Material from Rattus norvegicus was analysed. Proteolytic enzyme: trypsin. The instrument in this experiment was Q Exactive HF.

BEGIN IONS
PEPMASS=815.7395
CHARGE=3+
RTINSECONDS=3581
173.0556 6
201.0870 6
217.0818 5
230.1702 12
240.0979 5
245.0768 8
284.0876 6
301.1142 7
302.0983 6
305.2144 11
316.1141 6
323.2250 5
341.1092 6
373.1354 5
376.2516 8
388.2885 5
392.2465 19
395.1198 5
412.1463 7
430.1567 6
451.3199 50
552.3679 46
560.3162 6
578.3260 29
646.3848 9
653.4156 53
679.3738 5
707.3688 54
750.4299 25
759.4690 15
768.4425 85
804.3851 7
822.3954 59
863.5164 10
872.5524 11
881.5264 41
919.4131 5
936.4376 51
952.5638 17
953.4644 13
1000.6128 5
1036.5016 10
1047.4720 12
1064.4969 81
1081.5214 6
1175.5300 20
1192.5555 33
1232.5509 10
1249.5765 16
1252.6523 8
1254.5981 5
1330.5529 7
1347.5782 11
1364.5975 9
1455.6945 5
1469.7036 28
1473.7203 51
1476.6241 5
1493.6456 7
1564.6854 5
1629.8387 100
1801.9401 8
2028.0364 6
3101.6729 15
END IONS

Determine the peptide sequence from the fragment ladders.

The precursor sits at m/z 815.7395 with charge 3+, so the neutral mass is 2444.197 Da.

The y series goes from the C-terminus, and its starting value is water plus a proton (19.018):
y1 451.3199: +432.3021 = K(+304.21)
y2 552.3679: +101.0480 = T
y3 653.4156: +101.0477 = T
y4 768.4425: +115.0269 = D
y5 881.5264: +113.0839 = L/I
y6 952.5638: +71.0374 = A
Last y ion to whole peptide (MH+): 1492.64 = an unassigned stretch

Stepping through the b ions from the N-terminus, beginning from a proton (1.007):
b1 392.2465: +391.2392 = S with the terminal +304.21
b2 578.3260: +186.0795 = W
b3 707.3688: +129.0428 = E
b4 822.3954: +115.0266 = D
b5 936.4376: +114.0422 = N
b6 1064.4969: +128.0593 = Q
b7 1192.5555: +128.0586 = Q
b8 1249.5765: +57.0210 = G
b9 1364.5975: +115.0210 = D
b10 1493.6456: +129.0481 = E
b11 1564.6854: +71.0398 = A

Record: peptide [TMTpro]-SWEDNQQGDEALDTTK[TMTpro], matched; mass 2444.195 Da, calculated. These steps cannot tell L from I.

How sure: very high, 99%
Peak identities: int. GD at 173.0556 | int. EA at 201.0870 | int. DT at 217.0818 | int. ED at 245.0768 | int. GDE-18 at 284.0876 | int. QGD at 301.1142 | int. GDE at 302.0983 | whole tag at 305.2144 | int. DEA at 316.1141 | int. GDEA at 373.1354 | b1 at 392.2465 | int. QGDE at 430.1567 | y1 at 451.3199 | y2 at 552.3679 | b2-18 at 560.3162 | b2 at 578.3260 | y3 at 653.4156 | a3 at 679.3738 | b3 at 707.3688 | y4-18 at 750.4299 | y4 at 768.4425 | b4-18 at 804.3851 | b4 at 822.3954 | y5-18 at 863.5164 | y5 at 881.5264 | b5-17 at 919.4131 | b5 at 936.4376 | y6 at 952.5638 | a6 at 1036.5016 | b6-17 at 1047.4720 | b6 at 1064.4969 | b7-17 at 1175.5300 | b7 at 1192.5555 | b8-17 at 1232.5509 | b8 at 1249.5765 | b9-17 at 1347.5782 | b9 at 1364.5975 | b10-17 at 1476.6241 | b10 at 1493.6456 | b11 at 1564.6854